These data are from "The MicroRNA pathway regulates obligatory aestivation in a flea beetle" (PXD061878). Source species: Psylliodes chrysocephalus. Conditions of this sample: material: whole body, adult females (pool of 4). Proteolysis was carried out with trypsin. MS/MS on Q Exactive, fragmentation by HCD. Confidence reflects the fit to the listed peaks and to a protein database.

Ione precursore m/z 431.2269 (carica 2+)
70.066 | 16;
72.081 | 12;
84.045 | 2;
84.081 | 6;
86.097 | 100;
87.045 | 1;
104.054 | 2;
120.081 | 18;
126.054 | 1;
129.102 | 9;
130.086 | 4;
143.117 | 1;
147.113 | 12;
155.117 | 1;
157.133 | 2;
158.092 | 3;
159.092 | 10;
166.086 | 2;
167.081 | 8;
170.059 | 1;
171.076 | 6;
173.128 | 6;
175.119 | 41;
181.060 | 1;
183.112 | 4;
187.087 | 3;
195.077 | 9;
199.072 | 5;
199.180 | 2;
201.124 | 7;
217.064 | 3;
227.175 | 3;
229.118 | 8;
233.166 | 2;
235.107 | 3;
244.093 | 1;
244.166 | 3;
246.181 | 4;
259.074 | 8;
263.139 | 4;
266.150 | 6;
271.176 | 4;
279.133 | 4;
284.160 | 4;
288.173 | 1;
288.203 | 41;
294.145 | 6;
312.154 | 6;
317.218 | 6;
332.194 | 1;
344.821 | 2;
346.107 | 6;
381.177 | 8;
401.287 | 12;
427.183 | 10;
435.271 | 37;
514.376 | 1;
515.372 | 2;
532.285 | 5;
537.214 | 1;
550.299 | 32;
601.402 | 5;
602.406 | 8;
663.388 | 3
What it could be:
1. (pyro)-QSLDFIR	99%
Mods: cyclisation to pyroglutamate on the N-terminus
Molecular formula: C39H60N10O12
Calculated monoisotopic mass: 860.4392 Da
Error: +0.0 ppm
Residues whose order the peaks leave open: Q1-S2
What each peak is: a1 84.05, imm(L/I) 86.10, imm(F) 120.08, y1-NH3 158.09, a2 171.08, internal SL-CO 173.13, y1 175.12, b2-H2O 181.06, internal SL-H2O 183.11, b2 199.07, internal SL 201.12, internal LD 229.12, y2-NH3 271.18, a3 284.16, y2 288.20, b3-H2O 294.15, b3 312.15, y5^2 332.19, b4 427.18, y3 435.27, y4-H2O 532.29, y4 550.30, y5 663.39